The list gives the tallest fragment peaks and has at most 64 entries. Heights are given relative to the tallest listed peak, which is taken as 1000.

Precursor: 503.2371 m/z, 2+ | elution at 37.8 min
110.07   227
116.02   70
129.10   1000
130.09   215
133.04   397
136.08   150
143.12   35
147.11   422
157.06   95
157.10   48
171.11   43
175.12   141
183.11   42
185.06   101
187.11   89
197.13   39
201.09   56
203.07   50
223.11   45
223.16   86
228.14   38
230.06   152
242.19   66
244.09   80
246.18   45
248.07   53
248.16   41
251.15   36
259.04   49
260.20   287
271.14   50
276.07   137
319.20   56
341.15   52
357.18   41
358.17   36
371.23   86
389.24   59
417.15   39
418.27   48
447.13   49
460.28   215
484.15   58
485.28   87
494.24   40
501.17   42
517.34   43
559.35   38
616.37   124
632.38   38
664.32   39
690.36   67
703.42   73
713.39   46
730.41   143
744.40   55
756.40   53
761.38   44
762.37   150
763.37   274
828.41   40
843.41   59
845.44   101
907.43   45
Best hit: C[+57.0215]DNGVAELK
Est. probability: 0.99
PTMs: carbamidomethylation on C1 | Elemental formula: C40H68N12O16S | Theoretical neutral mass: 1004.4597 Da | Error: -0.0 ppm | Backbone bonds with an ion: 8 of 8 | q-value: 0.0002 | Protein match: Gasp (733010, Q1HPN5) | Species: Bombyx mori | Precursor neutral mass: 1004.460 Da | Order taken from the database: none
Peak identities: 129.10 -> y1-H2O | 130.09 -> y1-NH3 | 133.04 -> a1 | 147.11 -> y1 | 228.14 -> internal GVA | 242.19 -> y2-H2O | 248.07 -> a2 | 260.20 -> y2 | 271.14 -> internal NGV | 276.07 -> b2 | 357.18 -> internal GVAE | 371.23 -> y3-H2O | 389.24 -> y3 | 447.13 -> b4 | 460.28 -> y4 | 494.24 -> prec-H2O^2 | 559.35 -> y5 | 616.37 -> y6 | 713.39 -> y7-NH3 | 730.41 -> y7 | 828.41 -> y8-NH3 | 845.44 -> y8

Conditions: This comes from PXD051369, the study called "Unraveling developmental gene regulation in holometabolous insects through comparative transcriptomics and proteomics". The sample comes from Bombyx mori. Recorded for this sample: material: whole animal; time: pupa, day 3 post-pupation; stage: pupa. The proteins underwent trypsin digestion. Mass spectrometer Orbitrap Exploris 480, fragmentation HCD.